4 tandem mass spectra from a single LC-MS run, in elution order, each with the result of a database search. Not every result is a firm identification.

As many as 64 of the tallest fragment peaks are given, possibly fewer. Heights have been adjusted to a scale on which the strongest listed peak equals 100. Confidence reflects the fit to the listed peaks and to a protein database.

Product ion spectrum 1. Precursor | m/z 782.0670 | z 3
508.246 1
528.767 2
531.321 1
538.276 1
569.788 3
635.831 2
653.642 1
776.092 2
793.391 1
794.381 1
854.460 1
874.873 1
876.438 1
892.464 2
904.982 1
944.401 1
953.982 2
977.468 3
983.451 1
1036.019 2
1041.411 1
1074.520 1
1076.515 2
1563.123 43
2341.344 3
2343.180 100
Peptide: GQPREPQVYTLPPSREEMTK as its M+1 isotope - 0.35; else GQ[+0.9840]PREPQVYTLPPSREEMTK - 0.30; else GQPREPQ[+0.9840]VYTLPPSREEMTK - 0.25
Peak labels under the best match: 508.246 y4, 569.788 b10-18^2, 793.391 b7, 892.464 b8, 977.468 y8, 1074.520 y9, 2343.180 precursor

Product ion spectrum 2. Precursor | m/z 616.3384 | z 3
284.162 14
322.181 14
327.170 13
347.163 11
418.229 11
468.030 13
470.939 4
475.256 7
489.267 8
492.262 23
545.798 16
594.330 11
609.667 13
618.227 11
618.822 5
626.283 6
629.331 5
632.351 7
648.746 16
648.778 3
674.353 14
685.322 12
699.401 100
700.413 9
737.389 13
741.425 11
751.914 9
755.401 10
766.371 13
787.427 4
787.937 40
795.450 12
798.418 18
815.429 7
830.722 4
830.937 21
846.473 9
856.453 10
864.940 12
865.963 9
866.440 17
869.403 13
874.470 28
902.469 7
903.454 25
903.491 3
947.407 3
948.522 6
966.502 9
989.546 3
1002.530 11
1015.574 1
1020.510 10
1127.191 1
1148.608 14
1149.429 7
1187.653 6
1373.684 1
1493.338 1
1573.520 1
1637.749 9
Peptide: VSSASTKGPSVFPLAPSSK - 0.99
Monoisotopic mass: 1845.9836 Da
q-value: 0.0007
Stretches of unproven order: S5-P9, P13-L14, P16-K19
Peak labels: 284.162 int PSV, 327.170 b4-18, 418.229 y4, 489.267 y5, 492.262 b11-18^2, 699.401 y7, 751.914 y15^2, 755.401 b16-17^2, 787.427 y16^2, 798.418 b17-18^2, 815.429 b9, 830.937 y17^2, 846.473 y8, 865.963 y18-17^2, 874.470 y18^2, 902.469 b10, 1148.608 b12

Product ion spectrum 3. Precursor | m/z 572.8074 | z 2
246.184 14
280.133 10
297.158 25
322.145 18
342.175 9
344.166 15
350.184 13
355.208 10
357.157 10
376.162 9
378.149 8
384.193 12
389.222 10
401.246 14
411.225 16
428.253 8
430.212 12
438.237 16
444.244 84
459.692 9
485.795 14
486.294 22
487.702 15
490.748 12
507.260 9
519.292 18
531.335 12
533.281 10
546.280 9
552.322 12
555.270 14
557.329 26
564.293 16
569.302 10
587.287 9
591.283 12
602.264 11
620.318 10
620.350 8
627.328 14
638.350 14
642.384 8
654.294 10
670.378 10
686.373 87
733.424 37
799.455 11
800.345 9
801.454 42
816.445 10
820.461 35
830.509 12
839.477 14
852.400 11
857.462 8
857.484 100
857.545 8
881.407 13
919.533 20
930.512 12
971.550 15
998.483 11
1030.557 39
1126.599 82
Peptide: N[-17.0265]QVSLTC[+57.0215]LVK - 0.60; else NQ[-17.0265]VSLTC[+57.0215]LVK - 0.15
These differ only in where the modification sits.
Peak labels under the best match: 246.184 y2, 297.158 a3, 428.253 int QVSL, 507.260 b5-18, 519.292 y4, 564.293 precursor-17^2, 620.350 y5, 733.424 y6, 820.461 y7, 881.407 b8-18, 919.533 y8, 998.483 b9, 1030.557 y9-17

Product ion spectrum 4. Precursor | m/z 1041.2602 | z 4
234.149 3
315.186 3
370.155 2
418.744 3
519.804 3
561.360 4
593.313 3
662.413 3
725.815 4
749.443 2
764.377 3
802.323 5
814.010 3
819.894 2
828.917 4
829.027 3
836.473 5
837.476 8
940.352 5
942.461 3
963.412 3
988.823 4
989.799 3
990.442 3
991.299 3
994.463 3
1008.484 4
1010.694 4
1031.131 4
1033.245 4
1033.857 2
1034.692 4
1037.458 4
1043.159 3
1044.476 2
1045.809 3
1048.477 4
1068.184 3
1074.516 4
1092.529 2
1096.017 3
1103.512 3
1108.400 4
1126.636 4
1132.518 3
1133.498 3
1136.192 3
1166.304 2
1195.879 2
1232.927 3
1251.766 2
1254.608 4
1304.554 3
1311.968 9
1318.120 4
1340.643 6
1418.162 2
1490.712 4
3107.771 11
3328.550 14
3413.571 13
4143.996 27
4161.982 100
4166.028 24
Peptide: VQWKVDNALQSGNSQESVTEQDSKDSTYSLSSTLTLSK as its M+1 isotope - 0.20; else VQWKVDN[+0.9840]ALQSGNSQESVTEQDSKDSTYSLSSTLTLSK - 0.15; else VQWKVDNALQSGNSQ[+0.9840]ESVTEQDSKDSTYSLSSTLTLSK - 0.05; else VQ[+0.9840]WKVDNALQSGNSQESVTEQDSKDSTYSLSSTLTLSK - 0.05
Peak labels under the best match: 234.149 y2, 418.744 y8^2, 561.360 y5, 662.413 y6, 749.443 y7, 764.377 b14^2, 819.894 b15-17^2, 836.473 y8, 837.476 y8 isotope, 1092.529 b20-17^2, 1096.017 y20^2, 1311.968 y36^3, 1418.162 y26^2

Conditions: The protein sample was treated with trypsin for digestion. Analysis was carried out on Q Exactive.